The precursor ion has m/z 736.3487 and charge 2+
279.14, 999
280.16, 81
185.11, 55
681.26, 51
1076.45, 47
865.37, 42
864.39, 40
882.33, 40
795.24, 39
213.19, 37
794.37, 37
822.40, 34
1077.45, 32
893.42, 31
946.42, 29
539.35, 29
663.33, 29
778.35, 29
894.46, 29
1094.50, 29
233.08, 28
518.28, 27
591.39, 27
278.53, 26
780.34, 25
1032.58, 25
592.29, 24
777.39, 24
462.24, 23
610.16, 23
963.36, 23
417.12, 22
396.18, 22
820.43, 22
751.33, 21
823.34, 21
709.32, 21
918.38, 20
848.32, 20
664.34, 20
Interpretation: MFWRSASWSASR [0.45] or MDMETSWRFLR [0.05]
Another sequence also explains some of the peaks.
Neutral mass: 1470.683 Da
Identified fragments under the best match: b2 (279.14) | a6 (751.33) | b7-H2O (848.32)

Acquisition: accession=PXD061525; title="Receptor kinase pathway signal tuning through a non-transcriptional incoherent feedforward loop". The sample originates from Arabidopsis thaliana. Recorded for this sample: treatment: CLE45 peptide; material: roots; dose: 20 nM; time: 3 h treatment; extract: anti-GFP immunoprecipitate, gel lane 15-250 kDa. Enzyme: trypsin. Source instrument: Orbitrap Fusion. Expect fragment mass errors of up to 0.5 m/z.